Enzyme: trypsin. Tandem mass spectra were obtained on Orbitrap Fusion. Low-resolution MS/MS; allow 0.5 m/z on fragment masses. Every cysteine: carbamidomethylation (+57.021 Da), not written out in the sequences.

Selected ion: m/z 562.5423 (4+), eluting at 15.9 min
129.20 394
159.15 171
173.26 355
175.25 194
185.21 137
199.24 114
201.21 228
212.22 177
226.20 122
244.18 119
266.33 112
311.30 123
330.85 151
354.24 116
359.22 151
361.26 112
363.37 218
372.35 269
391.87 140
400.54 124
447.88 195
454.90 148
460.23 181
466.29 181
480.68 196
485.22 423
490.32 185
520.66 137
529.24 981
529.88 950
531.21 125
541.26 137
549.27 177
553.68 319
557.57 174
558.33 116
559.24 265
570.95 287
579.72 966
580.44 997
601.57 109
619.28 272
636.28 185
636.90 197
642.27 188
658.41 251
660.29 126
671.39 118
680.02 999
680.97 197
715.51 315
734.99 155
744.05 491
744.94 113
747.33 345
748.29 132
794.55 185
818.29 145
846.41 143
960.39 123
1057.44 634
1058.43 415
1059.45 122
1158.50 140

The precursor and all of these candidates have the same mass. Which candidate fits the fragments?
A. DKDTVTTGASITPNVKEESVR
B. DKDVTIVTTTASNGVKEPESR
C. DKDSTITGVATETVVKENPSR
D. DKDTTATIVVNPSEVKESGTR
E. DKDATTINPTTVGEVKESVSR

A.

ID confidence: 99%
Assigned peaks: {"y1": 175.25, "y3": 361.26, "y4": 490.32, "y5": 619.28, "y6": 747.33, "y7": 846.41, "y8": 960.39, "y9": 1057.44, "y9^2": 529.24, "y10": 1158.50, "y10^2": 579.72, "y11^2": 636.28, "y12^2": 680.02, "y13^2": 715.51, "y14^2": 744.05, "y15^2": 794.55, "b2": 244.18, "b3": 359.22, "b4": 460.23, "b5": 559.24, "b6": 660.29, "b6^2": 330.85, "b8": 818.29, "b5-H2O": 541.26, "b6-H2O": 642.27, "a5": 531.21, "y6 13C": 748.29, "y9 13C": 1058.43}